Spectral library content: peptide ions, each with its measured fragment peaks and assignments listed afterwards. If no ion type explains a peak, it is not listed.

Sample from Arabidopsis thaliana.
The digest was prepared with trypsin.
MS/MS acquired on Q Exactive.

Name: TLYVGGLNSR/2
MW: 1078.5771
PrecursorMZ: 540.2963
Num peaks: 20
157.097 4 int(VG)
175.119 6 y1+
187.144 66 a2+
197.128 2 b2-H2O+
215.139 33 b2+
235.144 23 int(YV-CO)
249.159 4 int(LY-CO)
263.139 6 int(YV)
277.152 3 int(LY)
359.166 2 y3-NH3+
376.192 3 y3+
378.202 16 b3+
489.276 3 y4+
531.291 2 precursor-H2O++
546.296 9 y5+
603.320 92 y6+
685.361 3 y7-NH3+
702.387 65 y7+
848.424 2 y8-NH3+
865.450 100 y8+
Certainty: confident, 99%